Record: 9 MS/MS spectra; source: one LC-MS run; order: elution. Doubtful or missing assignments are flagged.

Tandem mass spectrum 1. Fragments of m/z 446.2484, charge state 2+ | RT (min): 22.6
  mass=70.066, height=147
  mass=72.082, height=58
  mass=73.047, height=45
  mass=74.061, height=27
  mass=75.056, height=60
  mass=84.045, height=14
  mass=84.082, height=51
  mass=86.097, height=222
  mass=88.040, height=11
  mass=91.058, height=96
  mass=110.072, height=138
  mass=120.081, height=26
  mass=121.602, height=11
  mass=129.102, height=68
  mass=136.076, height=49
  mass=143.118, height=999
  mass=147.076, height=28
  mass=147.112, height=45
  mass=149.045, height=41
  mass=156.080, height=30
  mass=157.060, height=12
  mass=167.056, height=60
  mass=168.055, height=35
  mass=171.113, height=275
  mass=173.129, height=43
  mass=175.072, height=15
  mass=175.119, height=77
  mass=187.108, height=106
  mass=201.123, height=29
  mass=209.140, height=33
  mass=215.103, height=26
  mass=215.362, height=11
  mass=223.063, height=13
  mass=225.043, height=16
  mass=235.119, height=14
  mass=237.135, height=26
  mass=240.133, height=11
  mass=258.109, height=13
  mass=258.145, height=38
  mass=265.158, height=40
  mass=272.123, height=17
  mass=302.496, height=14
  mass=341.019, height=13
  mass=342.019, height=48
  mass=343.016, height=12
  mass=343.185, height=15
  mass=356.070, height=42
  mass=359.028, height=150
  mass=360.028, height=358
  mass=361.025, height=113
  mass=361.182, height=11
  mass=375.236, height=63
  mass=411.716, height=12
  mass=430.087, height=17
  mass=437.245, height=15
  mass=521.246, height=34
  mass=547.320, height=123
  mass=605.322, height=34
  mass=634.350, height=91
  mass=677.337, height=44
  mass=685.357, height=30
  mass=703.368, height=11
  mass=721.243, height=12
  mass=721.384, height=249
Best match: GISSTASLR
Confidence: very high
Mass error: +0.1 ppm
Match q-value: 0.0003
Explained peaks:
175.119 y1
375.236 y3
547.320 y5
634.350 y6
721.384 y7
171.113 b2
258.145 b3
265.158 y5-H2O(2+)
703.368 y7-H2O
240.133 b3-H2O
143.118 a2
437.245 parent-H2O(2+)
147.076 internal SS-CO
157.060 internal SS-H2O
173.129 internal IS-CO
175.072 internal SS
201.123 internal IS
74.061 immonium T
86.097 immonium L/I

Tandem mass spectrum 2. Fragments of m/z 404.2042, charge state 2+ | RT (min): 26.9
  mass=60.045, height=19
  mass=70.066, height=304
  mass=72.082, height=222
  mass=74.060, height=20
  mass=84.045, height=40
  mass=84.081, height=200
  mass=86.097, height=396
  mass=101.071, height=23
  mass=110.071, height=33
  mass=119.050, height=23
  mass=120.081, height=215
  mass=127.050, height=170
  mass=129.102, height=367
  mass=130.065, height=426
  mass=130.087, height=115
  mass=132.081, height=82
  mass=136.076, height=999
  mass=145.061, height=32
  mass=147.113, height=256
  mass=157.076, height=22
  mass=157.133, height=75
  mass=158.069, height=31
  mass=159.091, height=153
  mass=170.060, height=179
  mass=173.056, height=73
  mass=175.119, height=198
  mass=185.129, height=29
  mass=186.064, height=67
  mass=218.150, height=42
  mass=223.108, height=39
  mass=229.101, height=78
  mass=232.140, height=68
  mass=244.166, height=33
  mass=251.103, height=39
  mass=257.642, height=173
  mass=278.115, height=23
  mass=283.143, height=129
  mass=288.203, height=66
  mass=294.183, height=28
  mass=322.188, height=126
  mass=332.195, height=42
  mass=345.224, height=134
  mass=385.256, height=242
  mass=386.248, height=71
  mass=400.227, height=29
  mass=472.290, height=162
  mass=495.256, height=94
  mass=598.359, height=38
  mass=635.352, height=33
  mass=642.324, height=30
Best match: GDYSPLR
Confidence: moderate
Explained peaks:
175.119 y1
288.203 y2
385.256 y3
472.290 y4
635.352 y5
173.056 b2
145.061 a2
60.045 immonium S
70.066 immonium P
86.097 immonium L/I
136.076 immonium Y

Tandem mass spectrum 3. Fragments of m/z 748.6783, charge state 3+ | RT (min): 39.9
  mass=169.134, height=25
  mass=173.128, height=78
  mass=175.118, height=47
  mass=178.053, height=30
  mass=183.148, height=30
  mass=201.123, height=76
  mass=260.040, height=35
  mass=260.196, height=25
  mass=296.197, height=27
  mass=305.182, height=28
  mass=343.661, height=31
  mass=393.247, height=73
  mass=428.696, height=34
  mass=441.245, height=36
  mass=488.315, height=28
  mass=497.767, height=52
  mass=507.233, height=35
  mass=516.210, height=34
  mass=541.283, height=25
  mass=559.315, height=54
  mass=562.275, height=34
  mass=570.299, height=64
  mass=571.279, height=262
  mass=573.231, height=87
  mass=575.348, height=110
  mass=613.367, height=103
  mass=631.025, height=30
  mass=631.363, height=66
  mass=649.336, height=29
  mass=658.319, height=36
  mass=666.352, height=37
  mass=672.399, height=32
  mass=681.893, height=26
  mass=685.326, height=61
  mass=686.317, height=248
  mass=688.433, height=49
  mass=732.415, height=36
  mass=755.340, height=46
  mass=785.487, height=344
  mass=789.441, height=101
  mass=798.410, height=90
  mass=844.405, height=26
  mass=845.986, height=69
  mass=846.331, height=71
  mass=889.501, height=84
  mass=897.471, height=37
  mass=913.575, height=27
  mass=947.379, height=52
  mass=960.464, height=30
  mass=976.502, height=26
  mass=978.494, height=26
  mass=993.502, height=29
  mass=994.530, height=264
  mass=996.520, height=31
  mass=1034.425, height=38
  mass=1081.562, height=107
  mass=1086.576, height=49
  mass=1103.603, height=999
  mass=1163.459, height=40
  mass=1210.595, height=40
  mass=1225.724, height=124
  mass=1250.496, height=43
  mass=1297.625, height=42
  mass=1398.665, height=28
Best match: M[Oxidation]SAVE[Dehydrated]GIC[Carbamidomethyl]TSESPVIDHQGTK
Confidence: low
Close rivals: M[Oxidation]S[Dehydrated]AVEGIC[Carbamidomethyl]TSESPVIDHQGTK (very low)
The doubt is over which residue is modified.
Protein's organism: Homo sapiens
Explained peaks for the first candidate:
305.182 y3
570.299 y5
685.326 y6
798.410 y7
897.471 y8
994.530 y9
497.767 y9(2+)
1081.562 y10
541.283 y10(2+)
1210.595 y11
1297.625 y12
1398.665 y13
516.210 b5
573.231 b6
686.317 b7
947.379 b9
1034.425 b10
1163.459 b11
1250.496 b12
976.502 y9-H2O
658.319 a7

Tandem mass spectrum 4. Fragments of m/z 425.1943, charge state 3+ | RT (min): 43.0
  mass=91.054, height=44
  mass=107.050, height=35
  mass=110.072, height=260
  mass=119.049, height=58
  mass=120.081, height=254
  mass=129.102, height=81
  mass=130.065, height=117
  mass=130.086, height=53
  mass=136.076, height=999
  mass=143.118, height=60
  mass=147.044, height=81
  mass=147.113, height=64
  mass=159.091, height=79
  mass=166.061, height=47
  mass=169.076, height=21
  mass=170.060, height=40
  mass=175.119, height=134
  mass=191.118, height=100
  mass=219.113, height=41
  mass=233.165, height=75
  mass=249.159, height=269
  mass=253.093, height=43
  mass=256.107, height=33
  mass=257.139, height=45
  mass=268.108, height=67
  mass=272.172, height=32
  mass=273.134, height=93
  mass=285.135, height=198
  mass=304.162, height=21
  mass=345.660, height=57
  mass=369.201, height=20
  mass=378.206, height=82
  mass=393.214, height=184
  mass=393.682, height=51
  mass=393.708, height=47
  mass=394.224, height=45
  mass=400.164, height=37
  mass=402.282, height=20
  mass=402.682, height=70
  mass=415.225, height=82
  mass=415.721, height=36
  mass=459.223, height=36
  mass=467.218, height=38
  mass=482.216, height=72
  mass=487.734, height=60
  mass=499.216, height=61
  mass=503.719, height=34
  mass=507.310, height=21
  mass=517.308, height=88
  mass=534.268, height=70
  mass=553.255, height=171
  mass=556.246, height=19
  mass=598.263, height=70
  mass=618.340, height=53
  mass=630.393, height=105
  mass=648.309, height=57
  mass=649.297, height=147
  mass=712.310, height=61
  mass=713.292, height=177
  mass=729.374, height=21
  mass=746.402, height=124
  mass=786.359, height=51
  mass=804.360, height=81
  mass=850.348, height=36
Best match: YIFHN[Deamidated]FM[Oxidation]ER
Confidence: high
Mass error: +1.0 ppm
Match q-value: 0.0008
Protein's organism: Homo sapiens
Explained peaks:
175.119 y1
304.162 y2
598.263 y4
713.292 y5
850.348 y6
499.216 y7(2+)
534.268 y4-CH4SO
649.297 y5-CH4SO
786.359 y6-CH4SO
467.218 y7-CH4SO(2+)
249.159 a2
400.164 internal FHN[Deamidated]
110.072 immonium H
120.081 immonium F
136.076 immonium Y

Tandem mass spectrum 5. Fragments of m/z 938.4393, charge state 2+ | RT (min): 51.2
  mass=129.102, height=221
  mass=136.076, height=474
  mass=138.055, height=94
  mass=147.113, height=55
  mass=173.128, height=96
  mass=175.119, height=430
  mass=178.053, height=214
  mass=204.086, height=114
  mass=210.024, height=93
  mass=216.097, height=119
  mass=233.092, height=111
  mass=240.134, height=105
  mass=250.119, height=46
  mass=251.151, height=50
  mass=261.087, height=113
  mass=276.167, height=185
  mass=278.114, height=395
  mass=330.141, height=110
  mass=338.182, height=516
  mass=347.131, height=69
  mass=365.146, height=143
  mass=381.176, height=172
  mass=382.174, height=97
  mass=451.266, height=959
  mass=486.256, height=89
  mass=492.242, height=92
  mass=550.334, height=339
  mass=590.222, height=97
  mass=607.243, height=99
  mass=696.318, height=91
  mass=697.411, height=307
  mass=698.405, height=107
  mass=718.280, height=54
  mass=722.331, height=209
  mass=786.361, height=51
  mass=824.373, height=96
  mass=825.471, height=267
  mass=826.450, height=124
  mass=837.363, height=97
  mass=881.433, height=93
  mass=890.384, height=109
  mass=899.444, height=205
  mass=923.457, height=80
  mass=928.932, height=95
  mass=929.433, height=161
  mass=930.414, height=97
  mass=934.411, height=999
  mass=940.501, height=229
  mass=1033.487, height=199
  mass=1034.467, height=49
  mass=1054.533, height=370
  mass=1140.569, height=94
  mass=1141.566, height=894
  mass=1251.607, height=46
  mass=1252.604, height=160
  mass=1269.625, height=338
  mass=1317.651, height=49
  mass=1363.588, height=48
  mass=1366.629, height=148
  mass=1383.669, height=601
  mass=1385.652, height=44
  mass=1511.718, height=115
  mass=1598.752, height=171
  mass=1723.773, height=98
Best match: YNSQNQSNNQ[Deamidated]FVLYR
Confidence: moderate
Close rivals: YNSQNQSNN[Deamidated]QFVLYR (very low)
The doubt is over which residue is modified.
Protein's organism: Homo sapiens
Explained peaks for the first candidate:
175.119 y1
338.182 y2
451.266 y3
550.334 y4
697.411 y5
826.450 y6
1054.533 y8
1141.566 y9
1269.625 y10
1383.669 y11
1511.718 y12
1598.752 y13
278.114 b2
365.146 b3
607.243 b5
923.457 y7-NH3
1251.607 y10-H2O
1252.604 y10-NH3
1366.629 y11-NH3
261.087 b2-NH3
347.131 b3-H2O
590.222 b5-NH3
718.280 b6-NH3
250.119 a2
929.433 parent-H2O(2+)
216.097 internal SQ
330.141 internal NSQ
136.076 immonium Y

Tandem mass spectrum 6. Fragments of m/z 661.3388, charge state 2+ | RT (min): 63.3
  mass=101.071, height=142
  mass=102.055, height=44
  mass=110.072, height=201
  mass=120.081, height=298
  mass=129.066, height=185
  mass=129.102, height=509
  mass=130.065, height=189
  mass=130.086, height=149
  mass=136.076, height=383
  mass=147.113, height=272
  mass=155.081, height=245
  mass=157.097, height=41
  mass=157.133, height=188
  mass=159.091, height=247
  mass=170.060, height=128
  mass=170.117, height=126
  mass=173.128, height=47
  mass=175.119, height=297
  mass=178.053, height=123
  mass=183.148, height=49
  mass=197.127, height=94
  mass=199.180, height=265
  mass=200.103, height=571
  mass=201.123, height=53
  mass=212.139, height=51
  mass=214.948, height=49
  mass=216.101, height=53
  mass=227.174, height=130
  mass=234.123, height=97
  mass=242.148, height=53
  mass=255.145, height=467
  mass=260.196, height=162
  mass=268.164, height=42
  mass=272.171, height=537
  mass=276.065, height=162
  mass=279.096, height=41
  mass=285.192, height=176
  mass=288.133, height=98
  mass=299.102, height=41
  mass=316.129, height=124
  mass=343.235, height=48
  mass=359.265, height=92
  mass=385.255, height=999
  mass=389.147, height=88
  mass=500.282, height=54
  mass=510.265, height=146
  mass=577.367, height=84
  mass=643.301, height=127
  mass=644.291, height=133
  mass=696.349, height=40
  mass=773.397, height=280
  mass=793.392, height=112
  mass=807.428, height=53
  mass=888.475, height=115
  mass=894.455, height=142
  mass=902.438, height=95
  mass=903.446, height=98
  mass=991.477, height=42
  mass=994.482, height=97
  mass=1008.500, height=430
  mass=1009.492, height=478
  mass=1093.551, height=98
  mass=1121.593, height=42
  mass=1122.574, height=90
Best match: AGALN[Deamidated]SN[Deamidated]DAFVLK
Confidence: low
Close rivals: AGALNSN[Deamidated]DAFVLK as its M+1 isotope (very low)
Deamidation and a 13C precursor both add about 1 Da.
Explained peaks for the first candidate:
147.113 y1
260.196 y2
359.265 y3
577.367 y5
807.428 y7
894.455 y8
1009.492 y9
1122.574 y10
129.066 b2
200.103 b3
129.102 y1-H2O
130.086 y1-NH3
991.477 y9-H2O
101.071 a2
242.148 internal GAL
120.081 immonium F

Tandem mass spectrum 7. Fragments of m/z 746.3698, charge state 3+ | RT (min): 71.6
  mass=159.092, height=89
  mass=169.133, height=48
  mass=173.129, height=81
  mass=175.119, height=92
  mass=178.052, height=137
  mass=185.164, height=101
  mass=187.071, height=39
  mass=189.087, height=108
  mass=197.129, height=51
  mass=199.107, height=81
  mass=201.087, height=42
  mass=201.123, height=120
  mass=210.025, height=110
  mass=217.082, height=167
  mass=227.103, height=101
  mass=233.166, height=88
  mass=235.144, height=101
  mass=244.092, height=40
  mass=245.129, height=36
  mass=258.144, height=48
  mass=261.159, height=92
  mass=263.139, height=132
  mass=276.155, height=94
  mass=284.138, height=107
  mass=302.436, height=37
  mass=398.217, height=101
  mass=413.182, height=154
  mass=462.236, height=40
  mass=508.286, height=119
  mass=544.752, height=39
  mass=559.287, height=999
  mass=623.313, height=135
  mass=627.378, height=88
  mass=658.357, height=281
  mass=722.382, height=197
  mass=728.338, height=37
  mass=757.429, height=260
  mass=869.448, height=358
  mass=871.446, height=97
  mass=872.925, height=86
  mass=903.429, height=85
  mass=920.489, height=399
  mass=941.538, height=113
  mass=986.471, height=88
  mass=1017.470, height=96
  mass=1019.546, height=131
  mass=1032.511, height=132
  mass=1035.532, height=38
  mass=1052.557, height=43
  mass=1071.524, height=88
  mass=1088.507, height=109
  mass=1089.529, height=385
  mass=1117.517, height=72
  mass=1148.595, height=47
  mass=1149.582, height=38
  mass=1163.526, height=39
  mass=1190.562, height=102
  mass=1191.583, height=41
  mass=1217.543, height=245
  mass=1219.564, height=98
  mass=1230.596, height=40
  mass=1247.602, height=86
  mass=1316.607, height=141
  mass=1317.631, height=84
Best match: KLGQSLDC[Carbamidomethyl]N[Deamidated]AEVYVVPWEK as its M+1 isotope
Confidence: high
Protein's organism: Homo sapiens
Explained peaks:
276.155 y2
462.236 y3
559.287 y4
658.357 y5
757.429 y6
920.489 y7
1019.546 y8
1148.595 y9
627.378 b6
1017.470 b9
1088.507 b10
544.752 b10(2+)
1217.543 b11
1316.607 b12
258.144 y2-H2O
1317.631 y11-NH3
169.133 internal VP-CO
173.129 internal SL-CO
187.071 internal N[Deamidated]A
197.129 internal VP
201.087 internal AE
201.123 internal SL
235.144 internal VY-CO
263.139 internal VY
284.138 internal PW
413.182 internal PWE
159.092 immonium W

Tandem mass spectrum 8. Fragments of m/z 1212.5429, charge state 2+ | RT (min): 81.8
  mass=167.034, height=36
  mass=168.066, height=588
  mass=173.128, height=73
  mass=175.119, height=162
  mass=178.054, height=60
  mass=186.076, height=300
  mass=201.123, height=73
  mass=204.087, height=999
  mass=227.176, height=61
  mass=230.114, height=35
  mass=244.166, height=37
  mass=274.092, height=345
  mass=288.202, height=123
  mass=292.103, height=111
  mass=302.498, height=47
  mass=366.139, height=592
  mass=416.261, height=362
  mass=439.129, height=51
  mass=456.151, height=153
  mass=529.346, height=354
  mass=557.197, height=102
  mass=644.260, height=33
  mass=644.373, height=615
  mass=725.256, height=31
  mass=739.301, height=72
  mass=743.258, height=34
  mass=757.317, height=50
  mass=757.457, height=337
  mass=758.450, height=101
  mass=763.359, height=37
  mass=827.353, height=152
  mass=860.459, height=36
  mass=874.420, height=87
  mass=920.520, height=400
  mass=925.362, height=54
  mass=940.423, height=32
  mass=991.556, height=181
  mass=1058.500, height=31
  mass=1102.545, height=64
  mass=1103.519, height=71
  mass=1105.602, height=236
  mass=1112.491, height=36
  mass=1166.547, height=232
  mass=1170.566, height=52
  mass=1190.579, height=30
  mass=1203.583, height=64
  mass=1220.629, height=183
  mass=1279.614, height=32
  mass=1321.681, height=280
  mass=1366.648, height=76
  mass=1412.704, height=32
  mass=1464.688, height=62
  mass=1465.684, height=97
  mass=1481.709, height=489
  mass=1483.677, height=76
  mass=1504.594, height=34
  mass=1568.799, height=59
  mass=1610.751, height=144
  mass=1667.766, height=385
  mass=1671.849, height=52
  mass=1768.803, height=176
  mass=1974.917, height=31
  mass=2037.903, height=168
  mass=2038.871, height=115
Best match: SLWN[Ammonia-loss]GDTGEC[Carbamidomethyl]TDNAYIDIQLR
Confidence: moderate
Explained peaks:
175.119 y1
288.202 y2
416.261 y3
529.346 y4
644.373 y5
757.457 y6
920.520 y7
991.556 y8
1105.602 y9
1220.629 y10
1321.681 y11
1481.709 y12
1610.751 y13
1667.766 y14
1768.803 y15
2037.903 y18
1112.491 y19(2+)
201.123 b2
757.317 b7
1464.688 y12-NH3
739.301 b7-H2O
925.362 b9-H2O
173.128 a2
456.151 internal WN[Ammonia-loss]GD
1465.684 y12-NH3 13C

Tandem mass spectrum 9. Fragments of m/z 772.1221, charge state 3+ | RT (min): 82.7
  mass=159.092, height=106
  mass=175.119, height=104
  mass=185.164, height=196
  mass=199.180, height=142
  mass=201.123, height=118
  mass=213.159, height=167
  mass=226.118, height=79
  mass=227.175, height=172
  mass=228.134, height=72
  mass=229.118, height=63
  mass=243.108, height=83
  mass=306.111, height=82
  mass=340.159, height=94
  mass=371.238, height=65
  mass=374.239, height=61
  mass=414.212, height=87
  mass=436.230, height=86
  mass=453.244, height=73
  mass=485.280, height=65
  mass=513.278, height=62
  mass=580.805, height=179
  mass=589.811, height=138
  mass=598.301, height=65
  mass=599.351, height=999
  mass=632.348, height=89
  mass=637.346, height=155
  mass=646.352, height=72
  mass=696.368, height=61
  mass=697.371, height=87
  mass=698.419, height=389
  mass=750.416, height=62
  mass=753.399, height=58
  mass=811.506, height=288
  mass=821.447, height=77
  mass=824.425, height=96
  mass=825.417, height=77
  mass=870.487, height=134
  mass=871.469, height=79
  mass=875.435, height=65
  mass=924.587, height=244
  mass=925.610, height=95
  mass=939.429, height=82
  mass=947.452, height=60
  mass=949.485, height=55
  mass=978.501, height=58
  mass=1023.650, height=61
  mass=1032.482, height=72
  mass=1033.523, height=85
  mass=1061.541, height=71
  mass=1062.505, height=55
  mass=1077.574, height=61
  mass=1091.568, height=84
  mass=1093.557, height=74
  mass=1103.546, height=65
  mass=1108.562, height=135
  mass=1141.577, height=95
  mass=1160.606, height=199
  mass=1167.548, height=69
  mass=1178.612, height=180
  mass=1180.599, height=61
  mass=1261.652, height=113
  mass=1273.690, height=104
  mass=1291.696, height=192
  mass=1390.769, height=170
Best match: VGQLQ[Deamidated]LSHNLSLVILVPQNLK
Confidence: very low
Close rivals: VGQLQLSHN[Deamidated]LSLVILVPQNLK (very low); VGQ[Deamidated]LQLSHNLSLVILVPQNLK (very low)
The doubt is over which residue is modified.
Protein's organism: Homo sapiens
Explained peaks for the first candidate:
374.239 y3
599.351 y5
698.419 y6
811.506 y7
924.587 y8
1023.650 y9
978.501 b9
1178.612 b11
589.811 b11(2+)
1291.696 b12
646.352 b12(2+)
1390.769 b13
1160.606 b11-H2O
580.805 b11-H2O(2+)
1273.690 b12-H2O
637.346 b12-H2O(2+)
185.164 internal LV-CO
199.180 internal IL-CO
201.123 internal LS
213.159 internal LV
226.118 internal PQ
227.175 internal IL
228.134 internal NL
243.108 internal QN
340.159 internal PQN
453.244 internal PQNL

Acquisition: The specimen is from Homo sapiens. Plasma proteomics of biologic-naive axial spondyloarthritis patients before and during treatment with the TNF inhibitor adalimumab, sampled at baseline, day 3-5, week 2 and week 14. Patients were classified as responders or non-responders by ASAS20 at week 14 to find markers of treatment effect and response. Recorded for this sample: material: depleted plasma; treatment: adalimumab; clinical group: axial spondyloarthritis, non-responder. The digesting enzyme was trypsin. The instrument was Q Exactive HF.